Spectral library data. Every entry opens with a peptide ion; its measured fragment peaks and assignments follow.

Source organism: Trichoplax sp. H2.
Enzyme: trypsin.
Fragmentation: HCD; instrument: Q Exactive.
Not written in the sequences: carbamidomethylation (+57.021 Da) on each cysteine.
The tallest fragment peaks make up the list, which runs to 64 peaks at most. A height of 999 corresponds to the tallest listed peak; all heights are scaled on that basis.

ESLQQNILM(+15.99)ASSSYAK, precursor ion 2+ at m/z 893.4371
130.086 132 y1-NH3
142.040 116
147.113 292 y1
153.101 155
159.090 135
199.071 237 b2-H2O
217.081 156 b2
218.149 720 y2
242.149 326 internal LQ
266.149 174
294.145 158
312.155 586 b3-H2O
329.180 223 internal SLQ
347.190 135
354.138 237
440.215 307 b4-H2O
442.270 133
458.218 140 b4
462.056 129
468.243 273 y4
548.368 134
555.279 186 y5
571.594 134
642.306 310 y6
713.349 486 y7
714.343 161
795.408 226 b7-H2O
796.389 250 b7-NH3
848.384 165
860.379 581 y8
861.364 132
909.475 707 b8-NH3
973.468 999 y9
1086.544 159 y10
1136.588 167 y11-CH4SO
1200.570 147 y11
1201.609 160
1311.619 187 y12-NH3
1318.742 153
1329.666 232
Assignment confidence: confident, 99%

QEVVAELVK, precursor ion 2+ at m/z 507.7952
72.081 704 imm(V)
72.085 25
74.061 139
84.045 192 imm(E-H2O)
84.081 208 imm(K-NH3)
86.097 999 imm(L/I)
87.056 53
88.040 59
96.756 57
98.060 22
101.071 114 a1
102.055 88 imm(E)
110.071 163
120.081 230
126.055 24
129.066 94
129.102 323 y1-H2O
130.086 174 y1-NH3
136.075 493
147.113 301 y1
157.097 29
169.133 128
171.113 29 internal VA
171.149 27
175.119 136
183.113 24
185.164 70
197.128 77
199.180 50
212.102 32
213.087 64
215.138 43
216.097 30
230.113 57 a2
235.107 65
240.097 90 b2-H2O
241.081 49 b2-NH3
243.131 24
246.124 59
246.181 89 y2
247.107 113
249.160 128
258.109 27 b2
260.196 26
261.972 132
265.117 50
276.134 94
312.155 27
314.170 57 internal AEL
339.164 24 b3-H2O
340.150 65 b3-NH3
345.225 87
413.237 23 internal VAEL
460.250 48
488.306 49 y4
498.789 234 prec-H2O^2
559.358 166
638.310 90 b6-H2O
658.413 145 y6
721.361 22
722.362 28
737.379 84
751.393 71 b7-H2O
757.479 66 y7
Assignment confidence: confident, 99%

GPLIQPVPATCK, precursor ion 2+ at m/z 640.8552
96.759 53
98.160 21
101.071 25 imm(Q)
120.081 56
127.087 359 a2
129.102 125 y1-H2O
130.086 56 y1-NH3
136.076 50
147.113 116 y1
155.081 683 b2
155.094 27
169.134 20 internal PV-CO
175.119 25
181.097 19
183.149 99 internal PL-CO
197.127 22 internal PV
199.181 30
208.107 31
211.144 79 internal PL
240.170 197 a3
242.149 137 internal IQ
250.154 71 b3-H2O
252.134 27 internal PAT-H2O
259.075 22
266.113 115
268.165 991 b3
270.144 30 internal PAT
283.140 25
288.645 19
307.144 98 y2
324.227 21 internal PLI
336.226 110
351.202 204
353.254 487 a4
365.217 28 internal PVPA
368.229 64
378.215 18
379.195 145
381.249 258 b4
396.224 109
398.275 24
408.192 138 y3
430.174 57 internal PATC
436.291 23
441.726 28 y8-H2O^2
463.301 29
464.286 88
481.313 123 a5
491.295 21 b5-H2O
492.285 20 b5-NH3
509.307 88 b5
558.272 67 y5-H2O
576.190 24
576.280 854 y5
658.357 19
675.346 57 y6
754.376 23
772.400 999 y7
847.416 20
882.448 138 y8-H2O
883.434 612 y8-NH3
900.457 91 y8
1013.529 57
1014.551 29
Assignment confidence: confident, 99%

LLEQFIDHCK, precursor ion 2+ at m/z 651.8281
92.271 25
96.752 68
96.759 182
100.871 27
101.071 93 imm(Q)
102.055 59 imm(E)
110.071 146 imm(H)
120.081 258 imm(F)
129.066 45
129.102 396 y1-H2O
130.086 58 y1-NH3
133.043 133 imm(C(cam))
136.076 437
147.076 33
147.113 240 y1
151.208 33
173.128 55
175.119 34
199.180 999 a2
201.123 53 internal ID-CO
207.112 28
215.139 47 internal LE-CO
227.175 490 b2
229.118 40 internal ID
235.144 350
240.097 64 internal EQ-H2O
241.082 32
243.133 60 internal LE
244.164 29
258.108 62 internal EQ
261.972 44
263.138 145
283.101 30
296.106 442
307.143 201 y2
324.100 31
341.016 32
356.217 107 b3
359.026 50
410.193 33 y6^2
439.125 188
444.202 232 y3
497.258 33
499.722 29
529.740 225 y8-H2O^2
538.744 56 y8^2
553.671 31
559.226 144 y4
595.285 54 y9^2
672.307 129 y5
751.368 39
811.350 45
819.375 245 y6
915.489 35
930.406 163 y7-NH3
947.433 38 y7
975.461 36
978.479 42
1039.451 35
1042.451 32
1058.455 46
1076.479 198 y8
Assignment confidence: confident, 99%

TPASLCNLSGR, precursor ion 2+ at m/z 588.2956
84.045 72
84.081 378
86.097 718 imm(L/I)
96.752 75
96.758 304
100.717 47
101.071 63
107.725 37
115.086 51
120.081 52
121.045 36
129.102 355
130.086 51
133.042 59 imm(C(cam))
136.076 66
141.102 357 internal PA-CO
147.113 49
153.101 51
169.096 445 internal PA
171.113 999 a2
173.128 42 internal SL-CO
175.118 148 y1
196.106 46
199.107 866 b2
201.123 50 internal SL
204.870 48
208.107 66
212.421 41
215.138 49
232.140 100 y2
234.145 40
238.119 79 internal PAS-H2O
252.134 248 b3-H2O
254.149 51
256.128 192 internal PAS
270.144 489 b3
319.171 242 y3
337.335 38
339.166 251 b4-H2O
351.203 55
357.177 161 b4
388.164 51 internal LCN
410.209 73 y7^2
432.254 76 y4
452.248 70 b5-H2O
528.764 60 y10-H2O^2
537.770 613 y10^2
546.298 205 y5
570.273 52
706.329 928 y6
819.408 496 y7
830.446 48
888.437 49 y8-H2O
906.445 879 y8
977.480 587 y9
978.470 156
Assignment confidence: confident, 99%